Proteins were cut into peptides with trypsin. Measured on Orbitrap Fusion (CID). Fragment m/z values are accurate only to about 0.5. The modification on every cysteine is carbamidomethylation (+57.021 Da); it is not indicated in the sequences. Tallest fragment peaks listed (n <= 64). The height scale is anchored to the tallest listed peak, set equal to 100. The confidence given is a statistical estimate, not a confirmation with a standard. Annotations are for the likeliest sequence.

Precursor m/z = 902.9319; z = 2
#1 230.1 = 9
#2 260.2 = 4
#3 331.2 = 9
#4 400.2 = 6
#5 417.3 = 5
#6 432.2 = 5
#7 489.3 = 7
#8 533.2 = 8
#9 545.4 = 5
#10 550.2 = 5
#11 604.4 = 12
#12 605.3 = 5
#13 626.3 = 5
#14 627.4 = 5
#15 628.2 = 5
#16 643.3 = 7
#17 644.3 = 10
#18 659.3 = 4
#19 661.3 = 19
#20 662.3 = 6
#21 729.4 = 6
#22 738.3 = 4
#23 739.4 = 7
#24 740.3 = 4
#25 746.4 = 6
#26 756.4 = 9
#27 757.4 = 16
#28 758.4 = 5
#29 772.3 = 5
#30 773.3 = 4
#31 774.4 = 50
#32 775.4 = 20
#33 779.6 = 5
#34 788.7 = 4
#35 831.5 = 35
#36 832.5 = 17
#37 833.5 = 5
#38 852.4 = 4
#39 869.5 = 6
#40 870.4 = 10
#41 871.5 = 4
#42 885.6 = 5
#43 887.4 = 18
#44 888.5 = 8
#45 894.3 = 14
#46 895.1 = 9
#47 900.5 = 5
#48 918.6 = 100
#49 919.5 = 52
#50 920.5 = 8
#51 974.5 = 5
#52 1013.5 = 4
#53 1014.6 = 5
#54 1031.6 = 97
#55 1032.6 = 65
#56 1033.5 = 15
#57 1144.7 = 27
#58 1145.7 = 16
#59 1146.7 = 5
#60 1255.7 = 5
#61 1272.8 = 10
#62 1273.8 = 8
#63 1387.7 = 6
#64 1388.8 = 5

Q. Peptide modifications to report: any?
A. None.

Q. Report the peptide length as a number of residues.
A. Length: 17 residues.

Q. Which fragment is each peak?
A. b2 230.1 | y2 260.2 | b3 331.2 | b4-18 400.2 | y4 489.3 | b5 533.2 | y5 604.4 | y5+i 605.3 | b6-18 643.3 | b6-17 644.3 | b6 661.3 | b6+i 662.3 | a7 746.4 | b7-18 756.4 | b7-17 757.4 | b7-17+i 758.4 | b7 or y7 774.4 | y15^2 788.7 | y8 831.5 | y8+i 832.5 | b8-18 869.5 | b8-17 870.4 | b8-17+i 871.5 | b8 887.4 | b8+i 888.5 | precursor-18^2 894.3 | y9-18 900.5 | y9 918.6 | y9+i 919.5 | b9 974.5 | y10 1031.6 | y10+i 1032.6 | y11 1144.7 | y11+i 1145.7 | y12-17 1255.7 | y12 1272.8 | y12+i 1273.8 | y13 1387.7 | y13+i 1388.8

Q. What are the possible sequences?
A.
1) NDTSDQIISGGIDNDIK | very strong